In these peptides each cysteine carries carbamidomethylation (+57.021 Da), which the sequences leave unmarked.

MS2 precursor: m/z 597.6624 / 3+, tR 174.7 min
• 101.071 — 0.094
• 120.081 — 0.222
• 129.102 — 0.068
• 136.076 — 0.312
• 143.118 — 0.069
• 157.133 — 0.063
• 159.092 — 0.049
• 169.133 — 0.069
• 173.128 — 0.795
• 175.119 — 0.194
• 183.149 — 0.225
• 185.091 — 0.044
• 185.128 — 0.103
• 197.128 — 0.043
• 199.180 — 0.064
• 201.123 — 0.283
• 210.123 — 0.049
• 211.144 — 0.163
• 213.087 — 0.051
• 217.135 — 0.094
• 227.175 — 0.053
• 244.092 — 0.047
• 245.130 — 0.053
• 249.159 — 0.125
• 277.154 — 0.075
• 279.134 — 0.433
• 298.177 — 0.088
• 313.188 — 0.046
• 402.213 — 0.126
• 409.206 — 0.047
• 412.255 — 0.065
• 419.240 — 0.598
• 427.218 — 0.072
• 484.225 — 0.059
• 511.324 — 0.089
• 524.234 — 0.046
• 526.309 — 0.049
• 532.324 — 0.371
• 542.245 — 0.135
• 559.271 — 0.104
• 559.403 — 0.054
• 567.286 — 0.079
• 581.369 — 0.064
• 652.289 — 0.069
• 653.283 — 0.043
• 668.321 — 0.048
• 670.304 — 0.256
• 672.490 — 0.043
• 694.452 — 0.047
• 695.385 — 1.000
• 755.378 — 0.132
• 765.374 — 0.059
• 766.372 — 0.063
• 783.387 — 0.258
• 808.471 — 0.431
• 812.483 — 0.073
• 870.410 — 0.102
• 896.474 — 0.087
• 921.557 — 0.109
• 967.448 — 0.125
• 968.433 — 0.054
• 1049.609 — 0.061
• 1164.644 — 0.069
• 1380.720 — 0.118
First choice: TVPLSEDQLLYLPFR - 0.99
Molecular formula: C84H131N19O24; Monoisotopic mass: 1789.9614 Da; Precursor error: +2.2 ppm; Share of listed intensity explained: 71%; Taxon: Homo sapiens; Measured neutral mass: 1789.965 Da; Order taken from the database: T1-V2, S5-E6, P13-F14
Marked peaks:
ion	m/z
imm Q	101.071
imm F	120.081
imm Y	136.076
int. VP-CO	169.133
a2+	173.128
y1+	175.119
int. PL-CO	183.149
int. VP	197.128
int. LL-CO	199.180
b2+	201.123
y3++	210.123
int. PL	211.144
int. PF-CO	217.135
int. LL	227.175
int. DQ	244.092
int. PF	245.130
int. LY-CO	249.159
int. LY	277.154
b3+	298.177
y3-NH3+	402.213
y3+	419.240
int. PLSE	427.218
y4+	532.324
int. PLSED	542.245
int. PLSEDQ	670.304
y5+	695.385
y6+	808.471
b8+	870.410
y7+	921.557
y8+	1049.609
y9+	1164.644
y11+	1380.720

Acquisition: The sample under study is from Homo sapiens. Experimental condition: material: prostate tissue, FFPE radical prostatectomy; extract: whole cell protein extract, FASP digest; method: super-SILAC spike-in, SAX fractionation, Q Exactive. MS2 fragmentation method: HCD.